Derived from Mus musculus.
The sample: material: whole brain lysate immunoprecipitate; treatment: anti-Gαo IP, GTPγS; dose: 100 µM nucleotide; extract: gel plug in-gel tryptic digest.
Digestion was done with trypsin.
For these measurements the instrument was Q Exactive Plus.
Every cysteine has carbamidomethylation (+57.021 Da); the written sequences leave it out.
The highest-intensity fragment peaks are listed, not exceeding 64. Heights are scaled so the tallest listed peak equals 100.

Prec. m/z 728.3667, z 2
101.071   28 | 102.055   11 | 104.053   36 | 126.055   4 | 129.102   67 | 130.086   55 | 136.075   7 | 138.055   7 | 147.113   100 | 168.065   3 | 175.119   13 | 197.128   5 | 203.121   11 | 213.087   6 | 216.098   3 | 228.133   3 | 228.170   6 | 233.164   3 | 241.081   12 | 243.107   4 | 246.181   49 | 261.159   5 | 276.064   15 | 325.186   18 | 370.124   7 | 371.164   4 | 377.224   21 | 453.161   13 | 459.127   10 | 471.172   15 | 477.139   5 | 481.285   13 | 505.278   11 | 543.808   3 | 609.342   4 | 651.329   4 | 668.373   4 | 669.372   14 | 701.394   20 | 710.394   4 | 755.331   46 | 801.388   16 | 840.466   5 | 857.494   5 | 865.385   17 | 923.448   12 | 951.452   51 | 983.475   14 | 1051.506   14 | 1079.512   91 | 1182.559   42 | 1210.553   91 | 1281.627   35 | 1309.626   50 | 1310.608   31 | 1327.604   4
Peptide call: [Gln->pyro-Glu]-QEETQRPVQMVK (confidence 99%)
Molecular formula: C61H102N18O21S
Error: +0.1 ppm
Bond coverage: 9 of 11
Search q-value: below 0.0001
Protein match: EH domain-containing protein 3 (Ehd3, Q9QXY6)
Protein positions: 399-410
Precursor neutral mass: 1454.719 Da
Peak assignments: 147.113 -> y1, 246.181 -> y2, 377.224 -> y3, 505.278 -> y4, 701.394 -> y6, 857.494 -> y7, 543.808 -> y9(2+), 241.081 -> b2, 370.124 -> b3, 471.172 -> b4, 755.331 -> b6, 951.452 -> b8, 1079.512 -> b9, 1210.553 -> b10, 1309.626 -> b11, 129.102 -> y1-H2O, 130.086 -> y1-NH3, 228.170 -> y2-H2O, 453.161 -> b4-H2O, 213.087 -> a2, 1182.559 -> a10, 1281.627 -> a11, 197.128 -> int PV, 228.133 -> int VQ, 325.186 -> int PVQ, 481.285 -> int QRPV, 101.071 -> imm(Q), 102.055 -> imm(E), 104.053 -> imm(M)